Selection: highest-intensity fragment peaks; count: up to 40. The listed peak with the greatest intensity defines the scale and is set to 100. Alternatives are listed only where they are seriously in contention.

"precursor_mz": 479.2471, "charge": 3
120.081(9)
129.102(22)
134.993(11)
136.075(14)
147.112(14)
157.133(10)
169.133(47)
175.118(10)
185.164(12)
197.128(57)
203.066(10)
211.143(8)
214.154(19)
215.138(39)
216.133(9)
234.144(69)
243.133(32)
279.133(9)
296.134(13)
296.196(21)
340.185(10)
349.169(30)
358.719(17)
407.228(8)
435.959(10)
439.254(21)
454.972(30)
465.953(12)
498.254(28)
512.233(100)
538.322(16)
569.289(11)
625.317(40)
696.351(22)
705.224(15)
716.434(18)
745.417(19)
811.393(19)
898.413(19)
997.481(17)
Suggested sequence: LEPVVSDAIYDSK
How sure: 0.99
Next best: none
Chemical formula: C64H102N14O23; Monoisotopic mass: 1434.7242 Da; Error: -3.3 ppm; Matched intensity: 72%; Precursor neutral mass: 1434.719 Da
Matched peaks:
120.081(9) <unknown>
129.102(22) <y1-18>
134.993(11) <unknown>
136.075(14) <immonium Y>
147.112(14) <y1>
157.133(10) <unknown>
169.133(47) <internal-PV-28>
175.118(10) <unknown>
185.164(12) <unknown>
197.128(57) <internal-PV>
203.066(10) <internal-SD>
211.143(8) <unknown>
214.154(19) <unknown>
215.138(39) <a2>
216.133(9) <y2-18>
234.144(69) <y2>
243.133(32) <b2>
279.133(9) <unknown>
296.134(13) <unknown>
296.196(21) <internal-PVV>
340.185(10) <b3>
349.169(30) <y3>
358.719(17) <unknown>
407.228(8) <unknown>
435.959(10) <unknown>
439.254(21) <b4>
454.972(30) <unknown>
465.953(12) <unknown>
498.254(28) <internal-PVVSD>
512.233(100) <y4>
538.322(16) <b5>
569.289(11) <internal-PVVSDA>
625.317(40) <y5>
696.351(22) <y6>
705.224(15) <unknown>
716.434(18) <unknown>
745.417(19) <unknown>
811.393(19) <unknown>
898.413(19) <y8>
997.481(17) <y9>

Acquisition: In terms of species, the sample is from Homo sapiens. Cleaved with trypsin. How were the ions fragmented? By HCD.